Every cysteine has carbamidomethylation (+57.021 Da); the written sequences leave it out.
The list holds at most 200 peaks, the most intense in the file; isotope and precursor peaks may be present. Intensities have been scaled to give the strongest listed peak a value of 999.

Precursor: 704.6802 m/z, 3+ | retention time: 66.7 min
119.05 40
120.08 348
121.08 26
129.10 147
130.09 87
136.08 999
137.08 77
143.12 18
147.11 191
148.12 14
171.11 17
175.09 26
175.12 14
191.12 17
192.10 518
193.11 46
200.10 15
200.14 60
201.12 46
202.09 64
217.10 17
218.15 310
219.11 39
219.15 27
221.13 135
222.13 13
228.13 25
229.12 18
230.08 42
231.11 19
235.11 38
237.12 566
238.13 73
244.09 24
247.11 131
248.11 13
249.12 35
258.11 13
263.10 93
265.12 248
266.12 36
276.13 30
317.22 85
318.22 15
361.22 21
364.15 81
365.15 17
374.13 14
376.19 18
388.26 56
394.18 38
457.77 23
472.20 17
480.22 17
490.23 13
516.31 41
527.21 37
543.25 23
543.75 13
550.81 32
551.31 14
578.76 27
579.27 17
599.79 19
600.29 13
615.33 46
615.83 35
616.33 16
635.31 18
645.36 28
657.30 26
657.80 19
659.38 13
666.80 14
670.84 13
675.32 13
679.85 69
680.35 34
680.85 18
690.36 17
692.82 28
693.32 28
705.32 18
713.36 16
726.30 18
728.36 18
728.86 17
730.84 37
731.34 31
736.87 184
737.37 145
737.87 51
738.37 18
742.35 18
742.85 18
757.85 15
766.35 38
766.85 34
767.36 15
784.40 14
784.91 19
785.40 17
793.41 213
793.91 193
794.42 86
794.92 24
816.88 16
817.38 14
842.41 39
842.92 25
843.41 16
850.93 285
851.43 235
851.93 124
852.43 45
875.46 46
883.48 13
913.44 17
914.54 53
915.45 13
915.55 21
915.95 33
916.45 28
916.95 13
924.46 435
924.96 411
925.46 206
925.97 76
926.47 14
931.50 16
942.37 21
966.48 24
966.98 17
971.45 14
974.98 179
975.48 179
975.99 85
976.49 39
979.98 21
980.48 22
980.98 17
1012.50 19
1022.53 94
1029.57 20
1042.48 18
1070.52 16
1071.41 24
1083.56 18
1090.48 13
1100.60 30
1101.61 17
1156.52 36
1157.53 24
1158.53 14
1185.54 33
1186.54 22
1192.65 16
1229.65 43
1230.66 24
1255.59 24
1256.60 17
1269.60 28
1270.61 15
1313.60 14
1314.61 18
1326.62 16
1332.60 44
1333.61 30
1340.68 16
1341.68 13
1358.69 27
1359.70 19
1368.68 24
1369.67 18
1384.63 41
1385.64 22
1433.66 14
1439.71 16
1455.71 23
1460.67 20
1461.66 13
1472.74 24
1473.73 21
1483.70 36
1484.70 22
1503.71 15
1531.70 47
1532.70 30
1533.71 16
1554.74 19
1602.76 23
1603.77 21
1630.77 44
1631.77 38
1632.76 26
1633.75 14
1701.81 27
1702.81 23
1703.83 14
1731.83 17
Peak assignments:
147.11  y1
218.15  y2
317.22  y3
388.26  y4
516.31  y5
645.36  y6
914.54  y8
457.77  y8 2+
1029.57  y9
1100.60  y10
550.81  y10 2+
1229.65  y11
615.33  y11 2+
1358.69  y12
679.85  y12 2+
1472.74  y13
736.87  y13 2+
793.41  y14 2+
850.93  y15 2+
924.46  y16 2+
974.98  y17 2+
265.12  b2
527.21  b4
129.10  y1-H2O
130.09  y1-NH3
200.14  y2-H2O
201.12  y2-NH3
1340.68  y12-H2O
670.84  y12-H2O 2+
1455.71  y13-NH3
728.36  y13-NH3 2+
784.40  y14-H2O 2+
784.91  y14-NH3 2+
842.41  y15-NH3 2+
915.45  y16-H2O 2+
915.95  y16-NH3 2+
966.48  y17-NH3 2+
247.11  b2-H2O
394.18  b3-H2O
237.12  a2
143.12  int(AV-CO)
171.11  int(AV)
200.10  int(QA)
221.13  int(TF-CO)
228.13  int(LN)
229.12  int(DL)
231.11  int(TF-H2O)
235.11  int(FD-CO)
244.09  int(NE)
249.12  int(TF)
258.11  int(EQ)
263.10  int(FD)
364.15  int(TFD)
376.19  int(FDL)
472.20  int(DLNE)
490.23  int(FDLN)
120.08  immonium F
136.08  immonium Y
121.08  immonium F iso1
137.08  immonium Y iso1
148.12  y1 iso1
219.15  y2 iso1
222.13  int(TF-CO) iso1
238.13  a2 iso1
248.11  b2-H2O iso1
266.12  b2 iso1
318.22  y3 iso1
365.15  int(TFD) iso1
551.31  y10 2+ iso1
615.83  y11 2+ iso1
616.33  y11 2+ iso2
680.35  y12 2+ iso1
680.85  y12 2+ iso2
728.86  y13-NH3 2+ iso1
737.37  y13 2+ iso1
737.87  y13 2+ iso2
738.37  y13 2+ iso3
785.40  y14-NH3 2+ iso1
793.91  y14 2+ iso1
794.42  y14 2+ iso2
794.92  y14 2+ iso3
842.92  y15-NH3 2+ iso1
851.43  y15 2+ iso1
851.93  y15 2+ iso2
852.43  y15 2+ iso3
915.55  y8 iso1
916.45  y16-NH3 2+ iso1
916.95  y16-NH3 2+ iso2
924.96  y16 2+ iso1
925.46  y16 2+ iso2
925.97  y16 2+ iso3
966.98  y17-NH3 2+ iso1
975.48  y17 2+ iso1
975.99  y17 2+ iso2
976.49  y17 2+ iso3
1101.61  y10 iso1
1230.66  y11 iso1
1341.68  y12-H2O iso1
1359.70  y12 iso1
Putative IDs:
1) YTFDLNEEADRIEQAVAK (99%)
Modified residues: none; Formula: C92H142N24O33; Error: +0.8 ppm; Intensity explained: 75%; Backbone bonds with an ion: 16 of 17; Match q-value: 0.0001; From protein: 3-isopropylmalate dehydrogenase (leuB, A0A857DKW9); Residues: 303-320; Observed mass: 2111.019 Da

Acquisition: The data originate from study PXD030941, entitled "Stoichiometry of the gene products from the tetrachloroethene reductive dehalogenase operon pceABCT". The sample was prepared from Dehalobacter restrictus. Cleavage enzyme: trypsin. Instrument: Orbitrap Exploris 480 (fragmentation by HCD).